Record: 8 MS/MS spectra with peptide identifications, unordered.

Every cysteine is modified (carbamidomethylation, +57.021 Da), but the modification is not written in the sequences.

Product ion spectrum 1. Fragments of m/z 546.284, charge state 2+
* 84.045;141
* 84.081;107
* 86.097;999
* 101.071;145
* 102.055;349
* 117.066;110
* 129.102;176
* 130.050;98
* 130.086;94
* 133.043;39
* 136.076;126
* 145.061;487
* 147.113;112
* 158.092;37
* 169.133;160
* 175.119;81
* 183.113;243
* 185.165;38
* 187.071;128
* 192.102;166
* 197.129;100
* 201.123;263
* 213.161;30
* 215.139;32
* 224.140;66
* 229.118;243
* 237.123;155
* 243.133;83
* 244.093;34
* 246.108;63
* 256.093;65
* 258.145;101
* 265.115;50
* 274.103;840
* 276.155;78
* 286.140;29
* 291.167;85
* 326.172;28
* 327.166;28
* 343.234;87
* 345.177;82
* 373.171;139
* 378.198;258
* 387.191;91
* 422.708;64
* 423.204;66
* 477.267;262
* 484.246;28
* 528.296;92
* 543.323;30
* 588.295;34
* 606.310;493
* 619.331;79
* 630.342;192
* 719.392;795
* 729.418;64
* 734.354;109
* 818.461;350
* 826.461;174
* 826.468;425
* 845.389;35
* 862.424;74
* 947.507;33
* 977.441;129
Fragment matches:
84.045,immonium E-H2O
84.081,immonium K-NH3
86.097,immonium L/I
102.055,immonium E
117.066,a2
129.102,y1-H2O
130.086,y1-NH3
145.061,b2
147.113,y1
185.165,int(VL-CO)
187.071,int(GE)
201.123,int(EV-CO)
213.161,int(VL)
215.139,int(LE-CO)
229.118,int(EV)
243.133,int(LE)
246.108,a3
256.093,b3-H2O
274.103,b3
286.140,int(GEV)
291.167,y3
345.177,a4
373.171,b4
378.198,y4
477.267,y5
588.295,y6-H2O
606.310,y6
719.392,y7
818.461,y8
947.507,y9
Putative peptide: SGEVLEVSGSK
Chance of being right: 99%
Calculated mass: 1090.5506 Da
Share of listed intensity explained: 67%
Bond coverage: 8 of 10
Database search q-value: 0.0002
Protein: Vacuolar proton pump subunit B (NEMVEDRAFT_v1g99968, A7S0L1)

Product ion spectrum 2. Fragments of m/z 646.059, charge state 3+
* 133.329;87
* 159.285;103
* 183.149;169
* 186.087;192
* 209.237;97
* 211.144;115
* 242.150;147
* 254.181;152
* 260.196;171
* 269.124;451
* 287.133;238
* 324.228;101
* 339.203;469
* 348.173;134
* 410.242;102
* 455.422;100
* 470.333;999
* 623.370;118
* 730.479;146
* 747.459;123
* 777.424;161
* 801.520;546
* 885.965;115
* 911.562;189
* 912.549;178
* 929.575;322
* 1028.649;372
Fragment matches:
183.149,int(PL-CO)
186.087,b2
211.144,int(PL)
242.150,int(LQ)
260.196,y2
269.124,b3-H2O
287.133,b3
324.228,int(LPL)
339.203,int(PLQ)
470.333,y4
730.479,y6
777.424,b8-H2O
801.520,y7
912.549,y8-NH3
929.575,y8
1028.649,y9
Putative peptide: ANTVAPLQIVQAFLPLLK
Chance of being right: 90%
Calculated mass: 1935.1557 Da
Share of listed intensity explained: 78%
Bond coverage: 8 of 17
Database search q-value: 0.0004

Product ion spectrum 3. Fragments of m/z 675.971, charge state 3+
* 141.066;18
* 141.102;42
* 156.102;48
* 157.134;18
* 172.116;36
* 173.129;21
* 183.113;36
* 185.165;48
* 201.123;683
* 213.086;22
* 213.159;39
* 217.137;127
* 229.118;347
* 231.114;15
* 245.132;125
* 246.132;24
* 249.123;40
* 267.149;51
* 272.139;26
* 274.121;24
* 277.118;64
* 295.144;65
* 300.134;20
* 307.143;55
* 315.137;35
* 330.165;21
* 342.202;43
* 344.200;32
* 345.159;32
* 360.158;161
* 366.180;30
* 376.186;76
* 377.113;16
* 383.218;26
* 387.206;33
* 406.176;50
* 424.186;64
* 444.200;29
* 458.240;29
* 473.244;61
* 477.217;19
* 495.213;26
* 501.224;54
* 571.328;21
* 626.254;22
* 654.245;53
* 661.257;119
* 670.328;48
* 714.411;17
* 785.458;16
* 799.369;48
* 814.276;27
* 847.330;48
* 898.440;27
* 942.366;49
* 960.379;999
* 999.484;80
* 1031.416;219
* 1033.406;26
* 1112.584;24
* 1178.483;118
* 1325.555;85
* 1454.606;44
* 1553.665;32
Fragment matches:
185.165,int(LV-CO)
201.123,a2
213.159,int(LV)
217.137,int(IM-CO)
229.118,b2
245.132,int(IM)
249.123,int(EF-CO)
267.149,int(FF-CO)
272.139,int(P(+15.99)W-CO)
277.118,int(EF)
295.144,int(FF)
300.134,int(P(+15.99)W)
307.143,y2
342.202,int(LVE)
344.200,int(MLV)
360.158,b3
366.180,int(FFA)
376.186,int(VEF)
406.176,int(EFF-H2O)
424.186,int(EFF)
444.200,y3
473.244,b4
501.224,y4
654.245,int(P(+15.99)WCGH)
661.257,y5
814.276,int(P(+15.99)WCGHC)
847.330,y6
960.379,y7
1031.416,y8
1178.483,y9
1325.555,y10
1454.606,y11
1553.665,y12
Putative peptide: DIMLVEFFAP(+15.99)WCGHCK
Chance of being right: 90%
Other possibilities: DIMLVEFFAPW(+15.99)CGHCK, 10%
Same sequence; the site is what is uncertain.
Calculated mass: 2024.8947 Da
Share of listed intensity explained: 81%
Bond coverage: 13 of 15
Protein: Protein disulfide-isomerase (NEMVEDRAFT_v1g218982, A7SXD7)

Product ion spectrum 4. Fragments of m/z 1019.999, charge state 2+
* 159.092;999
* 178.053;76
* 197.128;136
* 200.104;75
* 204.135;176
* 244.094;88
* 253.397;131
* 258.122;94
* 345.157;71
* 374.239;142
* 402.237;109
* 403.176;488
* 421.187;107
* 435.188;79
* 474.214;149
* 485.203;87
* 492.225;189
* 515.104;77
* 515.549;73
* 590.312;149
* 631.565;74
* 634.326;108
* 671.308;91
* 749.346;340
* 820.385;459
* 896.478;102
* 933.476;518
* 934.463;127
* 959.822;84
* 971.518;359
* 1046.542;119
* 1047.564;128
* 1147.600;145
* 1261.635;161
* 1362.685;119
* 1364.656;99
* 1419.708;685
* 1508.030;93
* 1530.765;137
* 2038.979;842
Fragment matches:
159.092,immonium W
200.104,int(AQ)
204.135,y2
258.122,int(WA)
345.157,int(SWA)
374.239,y4
403.176,b3-H2O
421.187,b3
474.214,b4-H2O
492.225,b4
634.326,y6
749.346,y7
820.385,y8
933.476,y9
1046.542,y10
1147.600,y11
1261.635,y12
1362.685,y13
1419.708,y14
1530.765,y15-NH3
2038.979,precursor
Putative peptide: FSWAQGTNTILADEMGLGK
Chance of being right: 99%
Calculated mass: 2037.9830 Da
Share of listed intensity explained: 74%
Bond coverage: 13 of 18
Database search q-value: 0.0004

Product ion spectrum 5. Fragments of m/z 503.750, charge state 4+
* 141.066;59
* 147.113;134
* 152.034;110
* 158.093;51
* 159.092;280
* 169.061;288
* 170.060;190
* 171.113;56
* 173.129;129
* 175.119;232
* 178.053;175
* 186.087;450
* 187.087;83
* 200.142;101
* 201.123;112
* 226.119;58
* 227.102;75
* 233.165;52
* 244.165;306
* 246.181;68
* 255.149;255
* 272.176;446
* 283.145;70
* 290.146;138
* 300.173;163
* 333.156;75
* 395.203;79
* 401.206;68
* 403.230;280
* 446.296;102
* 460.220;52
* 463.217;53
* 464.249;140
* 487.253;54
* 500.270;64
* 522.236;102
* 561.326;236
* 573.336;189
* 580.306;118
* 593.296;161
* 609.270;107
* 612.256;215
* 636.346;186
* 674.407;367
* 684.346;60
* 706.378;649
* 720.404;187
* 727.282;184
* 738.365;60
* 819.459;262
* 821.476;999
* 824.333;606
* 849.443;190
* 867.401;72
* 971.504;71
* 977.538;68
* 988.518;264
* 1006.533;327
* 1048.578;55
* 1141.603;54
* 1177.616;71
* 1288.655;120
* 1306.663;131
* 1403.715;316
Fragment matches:
158.093,y1-NH3
175.119,y1
226.119,b2-H2O
227.102,b2-NH3
290.146,y2
403.230,y3
522.236,b4
573.336,y5
580.306,y10-H2O 2+
609.270,b5
720.404,y6
849.443,y7
977.538,y8
1048.578,y9
1177.616,y10
1288.655,y11-H2O
1306.663,y11
1403.715,y12
Putative peptide: DKFMSPEEAKEFGLIDR
Chance of being right: 99%
Calculated mass: 2010.9721 Da
Share of listed intensity explained: 22%
Bond coverage: 12 of 16
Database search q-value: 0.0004
Protein: ATP-dependent Clp protease proteolytic subunit (NEMVEDRAFT_v1g192713, A7SRG8)

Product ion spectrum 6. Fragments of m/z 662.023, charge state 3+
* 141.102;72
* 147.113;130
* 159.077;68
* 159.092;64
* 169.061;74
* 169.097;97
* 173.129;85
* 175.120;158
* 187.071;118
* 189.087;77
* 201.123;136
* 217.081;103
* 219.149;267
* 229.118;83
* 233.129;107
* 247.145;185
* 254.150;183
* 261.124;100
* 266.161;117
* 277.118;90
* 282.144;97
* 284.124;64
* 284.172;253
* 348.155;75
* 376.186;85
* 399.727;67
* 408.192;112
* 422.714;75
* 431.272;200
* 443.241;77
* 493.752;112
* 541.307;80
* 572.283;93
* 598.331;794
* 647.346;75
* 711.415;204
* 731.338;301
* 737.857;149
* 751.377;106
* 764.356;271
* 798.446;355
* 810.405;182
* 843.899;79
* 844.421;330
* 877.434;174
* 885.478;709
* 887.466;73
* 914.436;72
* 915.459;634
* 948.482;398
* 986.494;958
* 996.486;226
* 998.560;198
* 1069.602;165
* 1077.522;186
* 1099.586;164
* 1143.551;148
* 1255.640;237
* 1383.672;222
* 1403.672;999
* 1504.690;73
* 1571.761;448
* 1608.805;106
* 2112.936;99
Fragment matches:
147.113,y1
159.077,int(AS)
173.129,int(LS-CO)
201.123,int(LS)
229.118,int(DL)
266.161,y2-H2O
284.172,y2
399.727,y8 2+
422.714,b7 2+
443.241,y9 2+
493.752,b9 2+
541.307,y5
598.331,y6
711.415,y7
731.338,b6
798.446,y8
844.421,b7
885.478,y9
887.466,a8
915.459,b8
986.494,b9
998.560,y10
1069.602,y11
1099.586,b10
1255.640,b12-H2O
Putative peptide: KVDLDCLAALSSLGASVHK
Chance of being right: 99%
Calculated mass: 1983.0459 Da
Share of listed intensity explained: 50%
Bond coverage: 11 of 18
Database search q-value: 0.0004
Protein: Adenylosuccinate lyase (NEMVEDRAFT_v1g182082, A7RUF4)

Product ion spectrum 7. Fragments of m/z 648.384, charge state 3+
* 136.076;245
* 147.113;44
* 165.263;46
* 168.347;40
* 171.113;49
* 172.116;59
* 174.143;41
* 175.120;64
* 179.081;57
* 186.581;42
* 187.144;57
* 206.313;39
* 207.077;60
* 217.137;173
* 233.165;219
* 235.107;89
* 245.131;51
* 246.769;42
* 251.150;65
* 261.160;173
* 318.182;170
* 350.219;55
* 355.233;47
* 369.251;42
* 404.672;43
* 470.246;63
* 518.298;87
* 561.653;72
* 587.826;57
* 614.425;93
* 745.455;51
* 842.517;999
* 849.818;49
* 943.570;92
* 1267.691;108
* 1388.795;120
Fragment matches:
147.113,y1
171.113,int(LG)
187.144,y3 2+
217.137,int(ML-CO)
233.165,a2
245.131,int(ML)
261.160,b2
318.182,b3
355.233,int(LQI)
470.246,int(PMLQ)
614.425,y5
842.517,y7
943.570,y8
Putative peptide: FLGLIAGGTGITPMLQIIK
Chance of being right: 90%
Calculated mass: 1942.1325 Da
Share of listed intensity explained: 59%
Bond coverage: 7 of 18
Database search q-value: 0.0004
Protein: NADH-cytochrome b5 reductase (NEMVEDRAFT_v1g167869, A7S8X8)

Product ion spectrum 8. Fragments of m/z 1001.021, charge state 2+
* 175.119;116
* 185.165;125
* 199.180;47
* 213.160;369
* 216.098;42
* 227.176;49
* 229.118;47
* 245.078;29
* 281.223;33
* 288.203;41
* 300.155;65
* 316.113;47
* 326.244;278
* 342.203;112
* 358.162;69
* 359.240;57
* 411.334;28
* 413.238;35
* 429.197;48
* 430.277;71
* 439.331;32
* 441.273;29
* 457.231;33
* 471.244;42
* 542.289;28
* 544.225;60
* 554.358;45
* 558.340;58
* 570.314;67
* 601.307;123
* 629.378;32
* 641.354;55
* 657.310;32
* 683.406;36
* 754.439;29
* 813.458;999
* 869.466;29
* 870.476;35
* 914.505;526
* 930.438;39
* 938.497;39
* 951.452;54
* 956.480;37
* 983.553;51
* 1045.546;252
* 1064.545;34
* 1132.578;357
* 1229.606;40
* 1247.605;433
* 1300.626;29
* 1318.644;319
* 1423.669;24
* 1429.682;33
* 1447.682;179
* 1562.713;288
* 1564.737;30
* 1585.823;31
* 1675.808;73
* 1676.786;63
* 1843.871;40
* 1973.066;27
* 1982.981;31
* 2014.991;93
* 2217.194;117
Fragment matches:
175.119,y1
185.165,a2
199.180,int(IL-CO)
213.160,b2
227.176,int(IL)
229.118,int(LD)
245.078,int(DE)
288.203,y2
316.113,int(DEA)
326.244,b3
342.203,int(ILD)
358.162,int(LDE)
359.240,y3
411.334,a4
429.197,int(LDEA)
430.277,y4
439.331,b4
441.273,int(VILD)
471.244,int(ILDE)
554.358,b5
558.340,y5
629.378,y6
754.439,b7
813.458,y8
869.466,b8
914.505,y9
1045.546,y10
1132.578,y11
1229.606,y12-H2O
1247.605,y12
1300.626,y13-H2O
1318.644,y13
1429.682,y14-H2O
1447.682,y14
1562.713,y15
1675.808,y16
Putative peptide: LVILDEADSMTPSAQAALR
Chance of being right: 99%
Calculated mass: 2000.0248 Da
Share of listed intensity explained: 80%
Bond coverage: 16 of 18
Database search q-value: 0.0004
Protein: Replication factor C subunit 4 (NEMVEDRAFT_v1g166761, A7S5R5)

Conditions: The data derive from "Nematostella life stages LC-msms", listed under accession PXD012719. Organism(s): Nematostella vectensis. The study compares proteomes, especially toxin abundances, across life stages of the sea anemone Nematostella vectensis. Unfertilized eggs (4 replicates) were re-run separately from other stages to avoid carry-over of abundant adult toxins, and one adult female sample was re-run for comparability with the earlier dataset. Enzyme: trypsin. Instrument for these spectra: Q Exactive. Processing: isotope clusters collapsed and converted to charge 1; other peaks left as measured.